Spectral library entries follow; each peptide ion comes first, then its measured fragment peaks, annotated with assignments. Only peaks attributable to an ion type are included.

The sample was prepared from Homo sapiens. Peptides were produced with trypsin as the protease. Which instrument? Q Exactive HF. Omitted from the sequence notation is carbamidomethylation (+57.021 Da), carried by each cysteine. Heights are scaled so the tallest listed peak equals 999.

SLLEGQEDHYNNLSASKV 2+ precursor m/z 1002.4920
110.072	98	H immonium
173.130	731	a2
198.125	140	int. SK-H2O
201.125	999	b2
216.136	772	int. SK
229.156	77	y2-NH3
243.136	227	int. LE
246.183	477	y2
314.210	341	b3
333.215	382	y3
404.254	231	y4
443.254	122	b4
491.287	369	y5
604.374	88	y6
700.808	87	b12(2+)
718.418	83	y7
757.348	93	b13(2+)
781.375	202	y14(2+)
832.458	189	y8
836.894	80	y15-H2O(2+)
845.891	177	y15(2+)
872.417	99	b8
893.924	78	y16-NH3(2+)
902.439	197	y16(2+)
993.497	141	p-H2O(2+)
993.985	282	p-NH3(2+)
995.523	183	y9
1009.466	204	b9
1132.576	234	y10
1144.530	91	a10
1172.527	173	b10
1247.613	183	y11
1286.566	166	b11
1358.642	81	y12-H2O
1376.646	175	y12
1400.616	259	b12
1485.713	79	a13
1486.693	85	y13-H2O
1513.706	274	b13
1561.735	275	y14
1582.699	115	b14-H2O
1583.727	116	b14-NH3
1600.728	135	b14
1653.783	83	b15-H2O
1654.759	151	b15-NH3
1671.766	134	b15
1672.770	193	y15-H2O
1673.748	127	y15-NH3
1690.773	187	y15
1741.775	94	b16-NH3
1758.815	96	b16
Assignment confidence: secure